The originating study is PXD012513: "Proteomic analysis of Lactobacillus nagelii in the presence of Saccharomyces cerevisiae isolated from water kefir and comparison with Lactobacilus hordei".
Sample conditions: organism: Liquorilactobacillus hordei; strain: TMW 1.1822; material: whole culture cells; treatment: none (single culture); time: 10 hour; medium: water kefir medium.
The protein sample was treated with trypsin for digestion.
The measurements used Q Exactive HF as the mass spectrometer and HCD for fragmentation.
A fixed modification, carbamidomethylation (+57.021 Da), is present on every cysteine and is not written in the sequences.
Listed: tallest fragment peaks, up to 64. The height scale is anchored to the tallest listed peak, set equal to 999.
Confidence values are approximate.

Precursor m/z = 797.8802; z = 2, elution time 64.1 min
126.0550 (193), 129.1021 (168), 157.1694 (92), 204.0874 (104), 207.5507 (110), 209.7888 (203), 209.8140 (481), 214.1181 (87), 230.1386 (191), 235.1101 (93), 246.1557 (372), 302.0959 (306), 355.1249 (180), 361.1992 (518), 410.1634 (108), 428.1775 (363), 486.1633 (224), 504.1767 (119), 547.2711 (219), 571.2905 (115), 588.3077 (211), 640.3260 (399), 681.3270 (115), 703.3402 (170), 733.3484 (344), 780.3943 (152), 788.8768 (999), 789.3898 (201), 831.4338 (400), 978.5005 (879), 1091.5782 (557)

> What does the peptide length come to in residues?
Residues: 14.

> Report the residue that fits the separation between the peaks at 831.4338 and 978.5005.
The observed gap, 147.0667, agrees with the residue mass of phenylalanine (F), 147.0684.

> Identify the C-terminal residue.
R (arginine).

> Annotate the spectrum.
788.88 (prec-H2O++), 978.50 (y8), 1091.58 (y9), 831.43 (y7), 640.33 (y11++), 246.16 (y2), 733.35 (y13++), 486.16 (b5-H2O), 588.31 (y5), 355.12 (b4-H2O), 703.34 (y6), 504.18 (b5), 571.29 (y5-NH3), 214.12 (internal VN)

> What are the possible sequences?
EGEGMIFKDVNEAR 0.99